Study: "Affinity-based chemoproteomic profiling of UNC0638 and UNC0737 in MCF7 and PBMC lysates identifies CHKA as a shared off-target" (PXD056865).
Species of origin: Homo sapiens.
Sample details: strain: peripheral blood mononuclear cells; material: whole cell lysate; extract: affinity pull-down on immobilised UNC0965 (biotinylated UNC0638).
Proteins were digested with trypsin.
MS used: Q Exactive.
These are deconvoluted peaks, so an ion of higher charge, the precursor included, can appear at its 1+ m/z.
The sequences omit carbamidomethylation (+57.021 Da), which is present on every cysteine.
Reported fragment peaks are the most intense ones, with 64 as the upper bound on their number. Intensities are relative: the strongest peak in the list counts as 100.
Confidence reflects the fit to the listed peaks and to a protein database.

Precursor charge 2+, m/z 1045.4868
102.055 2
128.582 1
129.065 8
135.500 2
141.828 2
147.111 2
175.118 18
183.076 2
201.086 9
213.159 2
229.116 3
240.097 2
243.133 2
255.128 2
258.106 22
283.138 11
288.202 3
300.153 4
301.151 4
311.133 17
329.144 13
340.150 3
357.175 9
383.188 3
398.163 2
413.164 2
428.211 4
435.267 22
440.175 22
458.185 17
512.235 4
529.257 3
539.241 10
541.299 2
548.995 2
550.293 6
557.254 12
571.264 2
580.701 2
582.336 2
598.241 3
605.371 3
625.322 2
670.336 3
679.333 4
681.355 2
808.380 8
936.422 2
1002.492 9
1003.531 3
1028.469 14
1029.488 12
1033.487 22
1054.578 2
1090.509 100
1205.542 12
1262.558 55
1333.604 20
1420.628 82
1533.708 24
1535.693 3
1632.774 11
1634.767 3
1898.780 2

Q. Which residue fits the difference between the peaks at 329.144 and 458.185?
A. The separation is 129.041, consistent with glutamate (E) at residue mass 129.043.

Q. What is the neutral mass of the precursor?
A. Using (m/z − 1.00728) × 2, the mass is 2088.959 Da.

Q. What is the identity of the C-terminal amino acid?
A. That is arginine (R).

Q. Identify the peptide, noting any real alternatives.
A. EAGAEVLSAGDGPGAEEDFLR (confident)

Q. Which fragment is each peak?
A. a1 = 102.06; int AG = 129.07; y1 = 175.12; b2-H2O = 183.08; b2 = 201.09; int VL = 213.16; int EV = 229.12; b3-H2O = 240.10; b3 = 258.11; int GPGA = 283.14; y2 = 288.20; int AEV = 300.15; a4 = 301.15; b4-H2O = 311.13; b4 = 329.14; int GAEV = 357.18; y3 = 435.27; b5-H2O = 440.18; b5 = 458.19; a6 = 529.26; b6-H2O = 539.24; y4 = 550.29; b6 = 557.25; b7 = 670.34; y5 = 679.33; y6 = 808.38; y9 = 1033.49; y10 = 1090.51; y11 = 1205.54; y12 = 1262.56; y13 = 1333.60; y14 = 1420.63; y15 = 1533.71; y16 = 1632.77

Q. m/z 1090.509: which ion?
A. m/z 1090.509 represents y10, namely the last 10 residues (GPGAEEDFLR), charge 1+.